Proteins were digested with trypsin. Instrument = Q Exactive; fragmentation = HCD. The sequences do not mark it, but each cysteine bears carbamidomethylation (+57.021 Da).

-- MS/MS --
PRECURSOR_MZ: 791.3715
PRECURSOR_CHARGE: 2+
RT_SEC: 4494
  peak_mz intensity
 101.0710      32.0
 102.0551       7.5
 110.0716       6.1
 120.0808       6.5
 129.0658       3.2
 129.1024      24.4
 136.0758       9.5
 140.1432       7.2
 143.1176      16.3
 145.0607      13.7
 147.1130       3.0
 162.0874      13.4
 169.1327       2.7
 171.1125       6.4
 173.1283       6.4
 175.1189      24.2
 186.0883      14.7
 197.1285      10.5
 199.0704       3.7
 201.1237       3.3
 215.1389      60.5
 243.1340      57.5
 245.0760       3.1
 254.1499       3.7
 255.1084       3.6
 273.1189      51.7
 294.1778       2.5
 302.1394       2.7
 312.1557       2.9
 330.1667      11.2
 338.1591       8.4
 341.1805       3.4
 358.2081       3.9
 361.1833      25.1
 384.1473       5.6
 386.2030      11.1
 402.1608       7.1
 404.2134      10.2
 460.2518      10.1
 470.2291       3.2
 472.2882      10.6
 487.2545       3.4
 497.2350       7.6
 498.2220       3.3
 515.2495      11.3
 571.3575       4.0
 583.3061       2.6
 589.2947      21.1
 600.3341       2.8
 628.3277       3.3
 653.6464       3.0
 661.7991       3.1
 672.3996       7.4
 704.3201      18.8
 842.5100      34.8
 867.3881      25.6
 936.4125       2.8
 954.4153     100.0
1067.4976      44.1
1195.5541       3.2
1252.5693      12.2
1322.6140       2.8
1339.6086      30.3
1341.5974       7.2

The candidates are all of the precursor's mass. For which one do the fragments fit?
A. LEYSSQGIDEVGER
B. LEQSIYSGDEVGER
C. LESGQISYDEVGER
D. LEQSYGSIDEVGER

Answer C: LESGQISYDEVGER.

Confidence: 99%
Assignments:
101.07 → immonium Q
102.06 → immonium E
136.08 → immonium Y
145.06 → int. SG
173.13 → int. IS-CO
175.12 → y1
186.09 → int. GQ
201.12 → int. IS
215.14 → a2
243.13 → b2
245.08 → int. DE
255.11 → int. SGQ-H2O
273.12 → int. SGQ
312.16 → b3-H2O
330.17 → b3
361.18 → y3
386.20 → int. SGQI
402.16 → int. ESGQ
460.25 → y4
487.25 → a5
497.24 → b5-H2O
498.22 → b5-NH3
515.25 → b5
589.29 → y5
600.33 → a6
628.33 → b6
661.80 → y12-NH3^2
704.32 → y6
867.39 → y7
936.41 → y8-H2O
954.42 → y8
1067.50 → y9
1195.55 → y10
1252.57 → y11
1339.61 → y12